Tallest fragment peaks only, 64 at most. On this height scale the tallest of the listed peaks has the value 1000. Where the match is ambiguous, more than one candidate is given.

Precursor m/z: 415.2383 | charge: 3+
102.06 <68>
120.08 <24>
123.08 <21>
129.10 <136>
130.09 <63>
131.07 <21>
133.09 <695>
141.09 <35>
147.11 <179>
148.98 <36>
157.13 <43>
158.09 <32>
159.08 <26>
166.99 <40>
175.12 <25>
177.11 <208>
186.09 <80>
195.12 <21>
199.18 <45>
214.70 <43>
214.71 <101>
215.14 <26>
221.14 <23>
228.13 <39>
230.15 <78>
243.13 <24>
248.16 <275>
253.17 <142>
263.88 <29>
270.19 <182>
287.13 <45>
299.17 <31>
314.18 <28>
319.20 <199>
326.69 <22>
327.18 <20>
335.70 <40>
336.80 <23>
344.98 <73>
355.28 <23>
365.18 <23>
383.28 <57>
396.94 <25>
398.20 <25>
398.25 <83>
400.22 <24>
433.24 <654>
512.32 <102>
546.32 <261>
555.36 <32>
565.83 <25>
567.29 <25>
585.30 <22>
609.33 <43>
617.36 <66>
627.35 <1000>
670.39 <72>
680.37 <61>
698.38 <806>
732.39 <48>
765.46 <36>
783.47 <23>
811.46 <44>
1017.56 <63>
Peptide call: LRIEDALNATK (confidence 0.50) or LRLEDAINATK (confidence 0.50)
Mass alone cannot separate the I and L versions.
Ions assigned under the best match: y1+ = 147.11 | y2+ = 248.16 | y3+ = 319.20 | y4+ = 433.24 | y5+ = 546.32 | y6+ = 617.36 | y7+ = 732.39 | b2+ = 270.19 | b3+ = 383.28 | b4+ = 512.32 | b5+ = 627.35 | b5++ = 314.18 | b6+ = 698.38 | b7+ = 811.46 | y1-H2O+ = 129.10 | y1-NH3+ = 130.09 | y2-H2O+ = 230.15 | b2-NH3+ = 253.17 | b5-H2O+ = 609.33 | b6-H2O+ = 680.37 | a3+ = 355.28 | a6+ = 670.39 | a7+ = 783.47 | NA-CO internal = 158.09 | NA internal = 186.09 | IE-CO internal = 215.14 | LN internal = 228.13 | IE internal = 243.13 | NAT internal = 287.13 | ALN internal = 299.17 | LNAT internal = 400.22 | imm. E = 102.06

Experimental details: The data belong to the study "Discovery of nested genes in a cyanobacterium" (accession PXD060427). Organism: Synechocystis sp. PCC 6803. The study combined ribosome profiling and deep proteomics to identify nested genes in the cyanobacterium Synechocystis sp. PCC 6803. FLAG-tagged proteins, including nested-gene products and their host-gene products, with sfGFP-FLAG as control, were expressed from a rhamnose-inducible plasmid and subjected to anti-FLAG co-immunoprecipitation in triplicate. Conditions of this sample: strain: PCC 6803 wild type; material: cells; genotype: wild type carrying rhamnose-inducible FLAG-tagged protein plasmid; medium: CD medium, high-density cultivation; time: 24 h after rhamnose induction; extract: anti-FLAG co-immunoprecipitation eluate. The digest was prepared with trypsin. Acquisition instrument: Q Exactive HF. Fragment m/z values are singly charged equivalents where a charge could be assigned, and as recorded otherwise.